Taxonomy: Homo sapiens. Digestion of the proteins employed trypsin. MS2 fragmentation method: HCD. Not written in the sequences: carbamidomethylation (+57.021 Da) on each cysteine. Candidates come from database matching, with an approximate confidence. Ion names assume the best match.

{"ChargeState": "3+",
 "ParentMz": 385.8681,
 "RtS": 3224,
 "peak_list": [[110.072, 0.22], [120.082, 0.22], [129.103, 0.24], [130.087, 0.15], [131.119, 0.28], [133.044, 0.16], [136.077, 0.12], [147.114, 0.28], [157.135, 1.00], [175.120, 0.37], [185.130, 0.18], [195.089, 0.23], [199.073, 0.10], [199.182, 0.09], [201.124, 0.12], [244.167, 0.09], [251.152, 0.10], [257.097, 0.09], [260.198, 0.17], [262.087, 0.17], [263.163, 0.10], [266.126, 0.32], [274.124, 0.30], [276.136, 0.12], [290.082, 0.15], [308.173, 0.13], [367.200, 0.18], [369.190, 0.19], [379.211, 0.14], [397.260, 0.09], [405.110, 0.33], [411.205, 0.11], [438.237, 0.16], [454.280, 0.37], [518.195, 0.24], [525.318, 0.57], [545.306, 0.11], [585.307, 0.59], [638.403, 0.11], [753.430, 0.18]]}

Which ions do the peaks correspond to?
147.11	y1 +K
260.20	y2 +L
397.26	y3 +H
454.28	y4 +G
525.32	y5 +A
263.16	y5^2
638.40	y6 +I
753.43	y7 +N(deam)
274.12	b2 +LC
518.20	b4 +EN(deam)
129.10	y1-H2O
130.09	y1-NH3
266.13	internal-AGH
308.17	internal-GHL
379.21	internal-IAGH
405.11	internal-CEN(deam)
110.07	imm(H)
133.04	imm(C(cam))

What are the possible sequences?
{"LCEN(deam)IAGHLK": 0.99}